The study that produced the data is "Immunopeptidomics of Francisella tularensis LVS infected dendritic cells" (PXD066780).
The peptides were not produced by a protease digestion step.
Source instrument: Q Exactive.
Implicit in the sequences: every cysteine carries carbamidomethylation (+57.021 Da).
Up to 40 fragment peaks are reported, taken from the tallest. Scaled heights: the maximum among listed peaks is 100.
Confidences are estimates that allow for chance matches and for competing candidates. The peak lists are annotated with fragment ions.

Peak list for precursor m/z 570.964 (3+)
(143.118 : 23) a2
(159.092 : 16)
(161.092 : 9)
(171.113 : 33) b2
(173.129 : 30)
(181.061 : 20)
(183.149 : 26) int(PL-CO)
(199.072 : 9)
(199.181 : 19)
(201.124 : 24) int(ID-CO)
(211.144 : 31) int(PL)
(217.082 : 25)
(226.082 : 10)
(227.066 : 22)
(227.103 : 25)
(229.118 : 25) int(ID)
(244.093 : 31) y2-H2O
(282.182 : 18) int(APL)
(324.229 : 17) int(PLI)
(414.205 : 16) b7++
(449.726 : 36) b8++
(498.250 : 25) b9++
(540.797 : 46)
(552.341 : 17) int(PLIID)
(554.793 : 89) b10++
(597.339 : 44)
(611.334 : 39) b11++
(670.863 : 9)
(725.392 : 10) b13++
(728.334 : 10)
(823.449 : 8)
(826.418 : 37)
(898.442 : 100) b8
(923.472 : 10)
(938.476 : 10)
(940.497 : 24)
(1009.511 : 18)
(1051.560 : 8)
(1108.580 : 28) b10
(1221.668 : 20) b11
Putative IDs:
* VADKEFHAPLIIDEN (0.99)
Elemental formula: C77H119N19O25
Matched intensity: 60%
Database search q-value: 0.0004
Neutral mass: 1709.870 Da
Stretches of unproven order: V1-A2, D3-H7, I12-D13, E14-N15